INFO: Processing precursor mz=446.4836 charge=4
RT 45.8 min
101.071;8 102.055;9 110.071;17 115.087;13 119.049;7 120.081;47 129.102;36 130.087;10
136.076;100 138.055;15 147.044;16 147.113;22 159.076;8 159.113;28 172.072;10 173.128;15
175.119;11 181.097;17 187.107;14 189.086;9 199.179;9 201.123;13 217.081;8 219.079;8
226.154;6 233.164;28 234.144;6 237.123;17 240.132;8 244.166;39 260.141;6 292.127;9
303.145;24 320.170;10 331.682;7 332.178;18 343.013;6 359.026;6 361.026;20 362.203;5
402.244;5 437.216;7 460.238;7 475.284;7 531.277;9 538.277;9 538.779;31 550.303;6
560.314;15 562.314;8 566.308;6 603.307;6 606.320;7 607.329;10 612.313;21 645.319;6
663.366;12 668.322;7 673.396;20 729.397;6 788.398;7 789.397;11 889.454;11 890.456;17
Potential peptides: {"YQLSIHK(cam)NPNASEPK": "40%", "YQLSIH(cam)KNPNASEPK": "25%", "(cam)-YQLSIHKNPNASEPK": "5%", "none of these": "30%"}
Neutral mass: 1781.905 Da
Fragment matches (first sequence):
101.071;8 [imm. Q] 102.055;9 [imm. E] 110.071;17 [imm. H] 115.087;13 [?] 119.049;7 [?] 120.081;47 [?] 129.102;36 [y1-H2O] 130.087;10 [y1-NH3]
136.076;100 [imm. Y] 138.055;15 [?] 147.044;16 [?] 147.113;22 [y1] 159.076;8 [?] 159.113;28 [?] 172.072;10 [?] 173.128;15 [?]
175.119;11 [?] 181.097;17 [?] 187.107;14 [y3^2] 189.086;9 [?] 199.179;9 [?] 201.123;13 [?] 217.081;8 [?] 219.079;8 [?]
226.154;6 [y2-H2O] 233.164;28 [?] 234.144;6 [?] 237.123;17 [?] 240.132;8 [?] 244.166;39 [y2] 260.141;6 [?] 292.127;9 [b2]
303.145;24 [?] 320.170;10 [?] 331.682;7 [?] 332.178;18 [?] 343.013;6 [?] 359.026;6 [?] 361.026;20 [?] 362.203;5 [?]
402.244;5 [?] 437.216;7 [?] 460.238;7 [y4] 475.284;7 [?] 531.277;9 [y5] 538.277;9 [?] 538.779;31 [?] 550.303;6 [?]
560.314;15 [?] 562.314;8 [?] 566.308;6 [?] 603.307;6 [?] 606.320;7 [?] 607.329;10 [?] 612.313;21 [?] 645.319;6 [y6]
663.366;12 [?] 668.322;7 [?] 673.396;20 [?] 729.397;6 [?] 788.398;7 [?] 789.397;11 [?] 889.454;11 [?] 890.456;17 [?]

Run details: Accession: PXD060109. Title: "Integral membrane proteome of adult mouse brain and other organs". Species sampled: Mus musculus. The protease here was trypsin.